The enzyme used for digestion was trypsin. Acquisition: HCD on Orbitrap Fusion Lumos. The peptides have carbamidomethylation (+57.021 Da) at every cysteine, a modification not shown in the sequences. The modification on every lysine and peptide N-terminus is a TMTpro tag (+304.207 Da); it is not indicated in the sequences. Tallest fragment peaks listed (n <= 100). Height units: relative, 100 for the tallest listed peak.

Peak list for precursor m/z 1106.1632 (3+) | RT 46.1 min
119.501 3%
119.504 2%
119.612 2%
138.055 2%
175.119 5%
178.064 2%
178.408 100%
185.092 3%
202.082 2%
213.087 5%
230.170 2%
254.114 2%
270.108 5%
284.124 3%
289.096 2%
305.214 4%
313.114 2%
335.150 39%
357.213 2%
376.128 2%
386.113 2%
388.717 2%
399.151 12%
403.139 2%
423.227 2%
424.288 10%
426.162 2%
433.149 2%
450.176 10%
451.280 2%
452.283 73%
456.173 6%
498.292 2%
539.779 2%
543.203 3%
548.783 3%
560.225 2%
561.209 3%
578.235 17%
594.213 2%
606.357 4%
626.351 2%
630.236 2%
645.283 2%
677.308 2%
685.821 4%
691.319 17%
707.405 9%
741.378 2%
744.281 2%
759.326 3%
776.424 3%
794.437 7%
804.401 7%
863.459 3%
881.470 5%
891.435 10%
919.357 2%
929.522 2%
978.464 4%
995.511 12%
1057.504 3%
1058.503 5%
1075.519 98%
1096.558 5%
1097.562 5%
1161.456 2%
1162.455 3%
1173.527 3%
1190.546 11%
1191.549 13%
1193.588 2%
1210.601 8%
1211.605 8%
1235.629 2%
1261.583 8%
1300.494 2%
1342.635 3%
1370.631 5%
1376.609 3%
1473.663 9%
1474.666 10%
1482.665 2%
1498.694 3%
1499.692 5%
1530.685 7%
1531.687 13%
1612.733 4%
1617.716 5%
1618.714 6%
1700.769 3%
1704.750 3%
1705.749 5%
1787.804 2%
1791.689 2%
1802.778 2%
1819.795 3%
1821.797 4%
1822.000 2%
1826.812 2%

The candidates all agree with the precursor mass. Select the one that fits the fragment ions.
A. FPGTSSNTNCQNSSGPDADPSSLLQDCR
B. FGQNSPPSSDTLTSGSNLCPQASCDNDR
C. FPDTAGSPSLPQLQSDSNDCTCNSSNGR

A fits best. b and y ion matches: 27 for A, 2 for B and 2 for C.

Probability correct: 0.99
Annotation: [(175.119, "y1"), (185.092, "int(PS)"), (202.082, "int(SN)"), (213.087, "int(PD)"), (270.108, "int(GPD)"), (284.124, "int(PDA)"), (289.096, "int(CQ)"), (305.214, "cleaved tag"), (335.150, "y2"), (376.128, "int(TNC)"), (399.151, "int(PDAD)"), (403.139, "int(NCQ)"), (424.288, "a1"), (433.149, "y3-NH3"), (450.176, "y3"), (452.283, "b1"), (498.292, "int(PSSLL)"), (560.225, "y4-H2O"), (561.209, "y4-NH3"), (578.235, "y4"), (606.357, "b3"), (626.351, "int(PSSLLQ)"), (691.319, "y5"), (707.405, "b4"), (776.424, "b5-H2O"), (794.437, "b5"), (804.401, "y6"), (863.459, "b6-H2O"), (881.470, "b6"), (891.435, "y7"), (978.464, "y8"), (995.511, "b7"), (1057.504, "y9-H2O"), (1075.519, "y9"), (1096.558, "b8"), (1097.562, "b8 M+1"), (1173.527, "y10-NH3"), (1190.546, "y10"), (1191.549, "y10 M+1"), (1210.601, "b9"), (1211.605, "b9 M+1"), (1261.583, "y11"), (1342.635, "a10"), (1370.631, "b10"), (1376.609, "y12"), (1473.663, "y13"), (1474.666, "y13 M+1"), (1498.694, "b11"), (1499.692, "b11 M+1"), (1530.685, "y14"), (1531.687, "y14 M+1"), (1612.733, "b12"), (1617.716, "y15"), (1618.714, "y15 M+1"), (1704.750, "y16"), (1705.749, "y16 M+1")]